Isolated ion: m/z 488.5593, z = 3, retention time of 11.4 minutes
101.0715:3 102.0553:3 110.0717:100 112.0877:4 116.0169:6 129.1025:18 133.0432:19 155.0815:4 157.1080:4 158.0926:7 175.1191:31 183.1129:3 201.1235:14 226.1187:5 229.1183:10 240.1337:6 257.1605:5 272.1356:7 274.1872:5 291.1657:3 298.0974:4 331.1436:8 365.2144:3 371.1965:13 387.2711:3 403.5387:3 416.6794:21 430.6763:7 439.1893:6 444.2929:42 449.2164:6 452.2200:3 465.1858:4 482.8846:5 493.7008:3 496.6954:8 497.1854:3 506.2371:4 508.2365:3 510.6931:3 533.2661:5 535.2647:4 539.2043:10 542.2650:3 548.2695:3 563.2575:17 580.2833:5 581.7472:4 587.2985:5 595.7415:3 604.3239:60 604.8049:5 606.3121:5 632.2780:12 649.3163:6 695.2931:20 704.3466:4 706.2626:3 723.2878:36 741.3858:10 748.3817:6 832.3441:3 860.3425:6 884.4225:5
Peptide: RYEGGC(+57.02)HC(+57.02)GLVR, probability 0.99
Molecular formula: C59H94N22O18S2
Calculated monoisotopic mass: 1462.6558 Da
Precursor error: +0.2 ppm
Cleavages seen: 9 of 11
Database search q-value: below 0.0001
Protein match: CENP-V/GFA domain-containing protein (MXAN_5977, Q1CZR1)
Location: 19-30
Explained peaks:
101.0715 3 ?
102.0553 3 imm. E
110.0717 100 imm. H
112.0877 4 imm. R-NH3
116.0169 6 ?
129.1025 18 ?
133.0432 19 imm. C(cam)
155.0815 4 ?
157.1080 4 y1-H2O
158.0926 7 y1-NH3
175.1191 31 y1
183.1129 3 ?
201.1235 14 ?
226.1187 5 ?
229.1183 10 ?
240.1337 6 ?
257.1605 5 y2-NH3
272.1356 7 ?
274.1872 5 y2
291.1657 3 ?
298.0974 4 int. C(+57.02)H
331.1436 8 int. C(+57.02)GL
365.2144 3 ?
371.1965 13 y6 2+
387.2711 3 y3
403.5387 3 ?
416.6794 21 ?
430.6763 7 b7 2+
439.1893 6 ?
444.2929 42 y4
449.2164 6 b3
452.2200 3 ?
465.1858 4 ?
482.8846 5 prec-NH3 3+
493.7008 3 ?
496.6954 8 ?
497.1854 3 ?
506.2371 4 b4
508.2365 3 y9 2+
510.6931 3 b8 2+
533.2661 5 ?
535.2647 4 a5
539.2043 10 b9 2+
542.2650 3 ?
548.2695 3 ?
563.2575 17 b5
580.2833 5 ?
581.7472 4 ?
587.2985 5 y5-NH3
595.7415 3 b10 2+
604.3239 60 y5
604.8049 5 ?
606.3121 5 ?
632.2780 12 ?
649.3163 6 ?
695.2931 20 a6
704.3466 4 ?
706.2626 3 b6-NH3
723.2878 36 b6
741.3858 10 y6
748.3817 6 ?
832.3441 3 ?
860.3425 6 b7
884.4225 5 ?

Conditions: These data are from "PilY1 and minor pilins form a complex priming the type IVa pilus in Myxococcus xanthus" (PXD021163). The biological source of the sample is Myxococcus xanthus DK 1622. Experimental condition: strain: DK1622 derivative. The protease used was trypsin. Acquisition instrument: Q Exactive.